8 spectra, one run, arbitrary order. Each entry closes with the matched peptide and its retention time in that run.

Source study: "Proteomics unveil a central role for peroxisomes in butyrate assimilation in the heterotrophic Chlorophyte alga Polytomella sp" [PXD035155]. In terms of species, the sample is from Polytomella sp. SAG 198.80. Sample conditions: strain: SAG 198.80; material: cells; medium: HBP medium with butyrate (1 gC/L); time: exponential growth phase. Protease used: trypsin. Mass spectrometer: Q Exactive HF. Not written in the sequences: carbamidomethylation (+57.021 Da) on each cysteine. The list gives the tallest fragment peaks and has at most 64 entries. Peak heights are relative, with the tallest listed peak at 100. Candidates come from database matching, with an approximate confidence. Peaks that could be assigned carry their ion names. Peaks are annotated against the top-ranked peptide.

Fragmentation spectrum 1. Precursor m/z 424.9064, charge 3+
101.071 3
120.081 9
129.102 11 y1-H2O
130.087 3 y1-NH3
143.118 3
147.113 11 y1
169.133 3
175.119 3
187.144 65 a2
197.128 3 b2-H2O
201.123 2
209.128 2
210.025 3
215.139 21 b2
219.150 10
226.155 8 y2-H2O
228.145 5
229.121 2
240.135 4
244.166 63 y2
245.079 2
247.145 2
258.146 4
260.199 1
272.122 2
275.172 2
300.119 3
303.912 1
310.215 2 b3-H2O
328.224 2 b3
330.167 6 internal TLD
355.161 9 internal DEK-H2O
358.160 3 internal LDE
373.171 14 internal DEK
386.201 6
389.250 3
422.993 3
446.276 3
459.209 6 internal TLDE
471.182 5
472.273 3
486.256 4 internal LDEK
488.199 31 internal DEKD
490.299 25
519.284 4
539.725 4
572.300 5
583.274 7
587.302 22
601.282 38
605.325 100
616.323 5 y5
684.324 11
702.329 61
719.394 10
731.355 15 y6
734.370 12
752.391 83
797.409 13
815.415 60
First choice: TLLTLDEKDPK
Estimated probability: 0.99
Recorded at 17.2 min

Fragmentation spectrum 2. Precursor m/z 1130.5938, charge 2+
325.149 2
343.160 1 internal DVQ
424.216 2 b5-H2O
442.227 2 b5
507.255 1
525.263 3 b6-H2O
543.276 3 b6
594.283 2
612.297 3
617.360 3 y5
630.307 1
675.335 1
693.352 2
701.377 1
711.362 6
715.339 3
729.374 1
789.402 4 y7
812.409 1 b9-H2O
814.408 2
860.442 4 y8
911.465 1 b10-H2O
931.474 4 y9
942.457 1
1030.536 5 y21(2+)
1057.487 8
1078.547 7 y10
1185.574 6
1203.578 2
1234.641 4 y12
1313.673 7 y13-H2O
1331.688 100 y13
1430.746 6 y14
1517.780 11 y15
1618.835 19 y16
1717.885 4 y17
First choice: TVPGSTVTSVPGVFAAGDVQDKK
Estimated probability: 0.99
Recorded at 28.9 min

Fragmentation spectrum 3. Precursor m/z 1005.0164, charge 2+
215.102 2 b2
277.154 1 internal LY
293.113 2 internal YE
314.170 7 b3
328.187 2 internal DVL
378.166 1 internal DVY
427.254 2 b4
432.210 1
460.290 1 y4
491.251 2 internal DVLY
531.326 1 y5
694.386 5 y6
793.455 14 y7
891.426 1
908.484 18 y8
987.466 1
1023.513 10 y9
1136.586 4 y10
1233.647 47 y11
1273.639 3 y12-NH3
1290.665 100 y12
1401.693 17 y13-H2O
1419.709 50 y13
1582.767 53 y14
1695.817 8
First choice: VDVLYEGPLDDVYATAIR
Estimated probability: 0.99
Recorded at 51.6 min

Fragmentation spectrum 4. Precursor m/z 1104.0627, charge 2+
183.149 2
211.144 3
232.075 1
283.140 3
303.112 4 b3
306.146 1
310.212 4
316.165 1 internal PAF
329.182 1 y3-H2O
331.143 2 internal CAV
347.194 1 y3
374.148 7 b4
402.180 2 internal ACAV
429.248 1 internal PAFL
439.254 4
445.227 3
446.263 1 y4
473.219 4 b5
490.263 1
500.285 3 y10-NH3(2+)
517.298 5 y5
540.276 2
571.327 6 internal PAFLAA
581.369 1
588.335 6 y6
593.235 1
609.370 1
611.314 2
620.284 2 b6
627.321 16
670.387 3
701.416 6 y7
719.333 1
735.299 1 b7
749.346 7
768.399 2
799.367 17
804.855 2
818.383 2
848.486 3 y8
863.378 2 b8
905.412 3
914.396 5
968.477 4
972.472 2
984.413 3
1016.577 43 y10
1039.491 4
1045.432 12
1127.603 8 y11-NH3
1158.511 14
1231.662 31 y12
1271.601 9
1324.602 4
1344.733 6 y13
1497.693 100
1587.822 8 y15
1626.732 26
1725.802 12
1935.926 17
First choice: AACAVFDQISQPAFLAAVEAK
Estimated probability: 0.99
Recorded at 53.5 min

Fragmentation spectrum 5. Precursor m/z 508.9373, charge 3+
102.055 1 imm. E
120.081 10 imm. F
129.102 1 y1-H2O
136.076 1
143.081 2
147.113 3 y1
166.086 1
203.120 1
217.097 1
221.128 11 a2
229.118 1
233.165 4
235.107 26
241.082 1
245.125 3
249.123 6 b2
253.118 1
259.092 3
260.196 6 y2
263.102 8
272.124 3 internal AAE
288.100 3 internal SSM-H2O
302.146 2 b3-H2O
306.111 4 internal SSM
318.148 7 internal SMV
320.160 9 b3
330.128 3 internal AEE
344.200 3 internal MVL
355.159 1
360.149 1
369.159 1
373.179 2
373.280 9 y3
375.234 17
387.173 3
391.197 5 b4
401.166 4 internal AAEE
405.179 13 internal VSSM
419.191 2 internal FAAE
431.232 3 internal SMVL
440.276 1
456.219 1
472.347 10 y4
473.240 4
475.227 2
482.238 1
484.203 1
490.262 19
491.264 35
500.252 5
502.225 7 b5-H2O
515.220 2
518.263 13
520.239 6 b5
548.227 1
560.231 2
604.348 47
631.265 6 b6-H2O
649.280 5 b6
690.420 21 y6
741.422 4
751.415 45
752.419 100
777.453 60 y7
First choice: TFAAEEVSSMVLIK
Estimated probability: 0.99
Recorded at 44.4 min

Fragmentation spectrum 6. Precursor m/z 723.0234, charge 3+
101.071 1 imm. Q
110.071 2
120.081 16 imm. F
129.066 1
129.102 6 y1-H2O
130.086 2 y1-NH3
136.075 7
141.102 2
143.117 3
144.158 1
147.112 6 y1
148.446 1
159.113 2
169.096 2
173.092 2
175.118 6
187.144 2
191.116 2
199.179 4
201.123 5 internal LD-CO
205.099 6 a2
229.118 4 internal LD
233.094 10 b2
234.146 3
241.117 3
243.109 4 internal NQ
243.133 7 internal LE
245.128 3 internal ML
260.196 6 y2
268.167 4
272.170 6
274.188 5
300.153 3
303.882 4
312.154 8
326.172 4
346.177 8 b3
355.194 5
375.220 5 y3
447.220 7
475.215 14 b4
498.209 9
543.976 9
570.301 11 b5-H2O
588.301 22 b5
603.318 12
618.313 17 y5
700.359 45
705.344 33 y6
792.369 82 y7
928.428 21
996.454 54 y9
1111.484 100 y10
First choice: TMLELLNQLDGFSSNEDIK
Estimated probability: 0.99
Recorded at 60.8 min

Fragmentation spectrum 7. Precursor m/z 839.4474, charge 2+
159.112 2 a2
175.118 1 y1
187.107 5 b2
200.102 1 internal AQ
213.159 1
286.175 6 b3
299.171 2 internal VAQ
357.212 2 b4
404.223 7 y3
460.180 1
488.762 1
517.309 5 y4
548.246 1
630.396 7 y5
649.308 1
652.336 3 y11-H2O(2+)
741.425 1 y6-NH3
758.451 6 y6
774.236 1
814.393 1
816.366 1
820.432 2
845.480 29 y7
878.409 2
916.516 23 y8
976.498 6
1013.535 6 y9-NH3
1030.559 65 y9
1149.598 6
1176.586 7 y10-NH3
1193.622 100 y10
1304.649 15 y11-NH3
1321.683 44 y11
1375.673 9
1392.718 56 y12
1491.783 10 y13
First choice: SVVAQYNASQLLTQR
Estimated probability: 0.99
Recorded at 29.9 min

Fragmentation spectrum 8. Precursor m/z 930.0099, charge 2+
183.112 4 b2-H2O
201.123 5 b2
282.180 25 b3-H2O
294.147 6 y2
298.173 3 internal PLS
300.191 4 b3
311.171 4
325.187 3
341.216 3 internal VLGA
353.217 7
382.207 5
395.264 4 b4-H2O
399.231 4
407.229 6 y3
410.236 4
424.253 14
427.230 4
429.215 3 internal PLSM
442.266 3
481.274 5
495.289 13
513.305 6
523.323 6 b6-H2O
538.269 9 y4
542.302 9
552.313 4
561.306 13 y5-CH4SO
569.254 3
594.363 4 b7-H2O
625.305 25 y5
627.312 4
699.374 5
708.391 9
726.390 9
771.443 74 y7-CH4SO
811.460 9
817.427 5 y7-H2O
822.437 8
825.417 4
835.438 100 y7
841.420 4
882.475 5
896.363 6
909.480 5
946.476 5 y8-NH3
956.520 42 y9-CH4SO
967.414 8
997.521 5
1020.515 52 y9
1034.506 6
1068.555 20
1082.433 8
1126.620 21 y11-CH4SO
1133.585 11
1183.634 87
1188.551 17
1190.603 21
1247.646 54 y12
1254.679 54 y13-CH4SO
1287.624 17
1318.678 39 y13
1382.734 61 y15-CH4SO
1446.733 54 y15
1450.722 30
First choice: VTVLGAAGGIGQPLSMLM[+15.9949]K
Estimated probability: 0.99
Recorded at 47.5 min